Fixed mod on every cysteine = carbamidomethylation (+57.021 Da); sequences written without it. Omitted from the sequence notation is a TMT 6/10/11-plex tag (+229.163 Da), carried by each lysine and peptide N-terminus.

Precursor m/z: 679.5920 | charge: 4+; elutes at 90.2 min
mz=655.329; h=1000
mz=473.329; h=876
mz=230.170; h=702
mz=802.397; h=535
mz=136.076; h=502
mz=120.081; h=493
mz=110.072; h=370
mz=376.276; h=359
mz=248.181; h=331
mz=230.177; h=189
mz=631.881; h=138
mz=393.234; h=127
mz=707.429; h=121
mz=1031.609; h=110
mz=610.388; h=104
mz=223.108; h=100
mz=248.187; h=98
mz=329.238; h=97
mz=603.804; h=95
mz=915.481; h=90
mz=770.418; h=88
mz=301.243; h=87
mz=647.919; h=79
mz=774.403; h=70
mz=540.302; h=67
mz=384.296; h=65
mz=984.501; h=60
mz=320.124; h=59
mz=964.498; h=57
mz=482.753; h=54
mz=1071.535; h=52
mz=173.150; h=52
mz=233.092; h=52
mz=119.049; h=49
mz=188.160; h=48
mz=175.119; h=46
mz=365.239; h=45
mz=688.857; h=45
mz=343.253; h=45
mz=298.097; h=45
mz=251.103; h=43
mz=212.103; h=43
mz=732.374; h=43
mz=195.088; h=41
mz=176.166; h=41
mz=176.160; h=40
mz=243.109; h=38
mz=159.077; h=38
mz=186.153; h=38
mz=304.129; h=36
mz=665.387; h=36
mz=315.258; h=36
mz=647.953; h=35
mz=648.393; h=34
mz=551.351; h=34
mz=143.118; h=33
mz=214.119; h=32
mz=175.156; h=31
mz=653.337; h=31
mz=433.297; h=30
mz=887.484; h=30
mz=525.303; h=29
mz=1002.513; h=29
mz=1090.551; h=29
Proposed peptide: YFDFLSSYSAVNQGHCHPK [99%]
Modifications: only the fixed ones
Mass error: +2.6 ppm
Share of listed intensity explained: 75%
Backbone bonds with an ion: 15 of 18
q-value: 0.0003
Taxon: Homo sapiens
Precursor neutral mass: 2714.339 Da
What each peak is: 110.072 -> Imm-H | 120.081 -> Imm-F | 136.076 -> Imm-Y | 159.077 -> internal SA | 195.088 -> internal GH | 214.119 -> internal VN | 223.108 -> internal SY-CO | 230.170 -> whole tag | 233.092 -> internal SY-H2O | 243.109 -> internal NQ | 251.103 -> internal SY | 298.097 -> internal HC | 365.239 -> a_1 | 376.276 -> y_1 | 393.234 -> b_1 | 473.329 -> y_2 | 482.753 -> y_6 2+ | 540.302 -> b_2 | 603.804 -> y_8 2+ | 610.388 -> y_3 | 653.337 -> y_9 2+ | 655.329 -> b_3 | 688.857 -> y_10 2+ | 732.374 -> y_11 2+ | 770.418 -> y_4 | 774.403 -> a_4 | 802.397 -> b_4 | 887.484 -> a_5 | 915.481 -> b_5 | 964.498 -> y_6 | 984.501 -> b_6-H2O | 1002.513 -> b_6 | 1071.535 -> b_7-H2O

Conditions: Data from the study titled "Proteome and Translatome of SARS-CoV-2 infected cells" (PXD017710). In terms of species, the sample is from Homo sapiens. Sample conditions: run type: fraction series; material: cells; fraction: 8. The proteins underwent trypsin digestion. The mass spectrometer used was Q Exactive HF, with HCD as the fragmentation method.